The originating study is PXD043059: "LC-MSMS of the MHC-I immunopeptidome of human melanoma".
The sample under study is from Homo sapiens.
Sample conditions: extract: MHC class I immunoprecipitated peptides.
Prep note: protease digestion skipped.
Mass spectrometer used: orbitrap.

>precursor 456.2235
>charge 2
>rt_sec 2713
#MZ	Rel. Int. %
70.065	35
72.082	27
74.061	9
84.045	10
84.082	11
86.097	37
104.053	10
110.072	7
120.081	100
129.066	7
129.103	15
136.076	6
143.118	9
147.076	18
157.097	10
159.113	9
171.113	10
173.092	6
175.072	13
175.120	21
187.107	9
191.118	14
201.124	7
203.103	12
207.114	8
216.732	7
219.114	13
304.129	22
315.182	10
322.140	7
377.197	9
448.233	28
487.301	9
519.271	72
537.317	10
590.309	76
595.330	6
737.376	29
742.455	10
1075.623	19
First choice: SSFAAAMAR
Match probability: 99%
Precursor mass error: -0.7 ppm
Bonds covered: 6 of 8
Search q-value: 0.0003
Observed mass: 910.432 Da
Annotated peaks:
mz,ion
175.120,y1 +R
377.197,y3 +MA
448.233,y4 +A
519.271,y5 +A
590.309,y6 +A
737.376,y7 +F
175.072,b2 +SS
322.140,b3 +F
304.129,b3-H2O
147.076,a2
191.118,int. FA-CO
219.114,int. FA
104.053,imm. M
120.081,imm. F